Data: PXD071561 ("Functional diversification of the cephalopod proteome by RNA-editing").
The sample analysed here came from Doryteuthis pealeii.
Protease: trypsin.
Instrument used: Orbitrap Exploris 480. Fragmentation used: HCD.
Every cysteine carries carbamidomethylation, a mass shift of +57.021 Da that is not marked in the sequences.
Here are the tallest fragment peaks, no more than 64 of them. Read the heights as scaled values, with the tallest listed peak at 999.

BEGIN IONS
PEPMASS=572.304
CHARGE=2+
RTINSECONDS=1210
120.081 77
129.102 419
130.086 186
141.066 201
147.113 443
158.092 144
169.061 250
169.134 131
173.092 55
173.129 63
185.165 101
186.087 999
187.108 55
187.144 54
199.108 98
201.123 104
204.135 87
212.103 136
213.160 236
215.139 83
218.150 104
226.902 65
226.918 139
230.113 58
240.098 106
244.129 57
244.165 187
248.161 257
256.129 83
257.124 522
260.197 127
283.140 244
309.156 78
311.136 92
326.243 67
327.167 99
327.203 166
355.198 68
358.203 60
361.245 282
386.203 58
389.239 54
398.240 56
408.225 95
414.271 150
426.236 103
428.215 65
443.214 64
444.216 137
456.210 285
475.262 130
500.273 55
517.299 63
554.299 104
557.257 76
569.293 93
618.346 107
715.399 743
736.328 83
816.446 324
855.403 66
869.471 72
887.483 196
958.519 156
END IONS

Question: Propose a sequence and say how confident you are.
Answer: ANAATPTQEIK
P(correct): 99%

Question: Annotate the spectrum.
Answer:
147.113  y1
260.197  y2
389.239  y3
517.299  y4
618.346  y5
715.399  y6
358.203  y6²⁺
816.446  y7
887.483  y8
958.519  y9
186.087  b2
257.124  b3
129.102  y1-H2O
130.086  y1-NH3
500.273  y4-NH3
869.471  y8-H2O
169.061  b2-NH3
240.098  b3-NH3
311.136  b4-NH3
158.092  a2
173.092  internal AT
199.108  internal TP
212.103  internal TQ-H2O
230.113  internal TQ
244.129  internal AAT
309.156  internal PTQ-H2O
327.167  internal PTQ
428.215  internal TPTQ
456.210  internal PTQE
569.293  internal PTQEI

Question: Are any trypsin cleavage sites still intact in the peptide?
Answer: Missed sites: 0.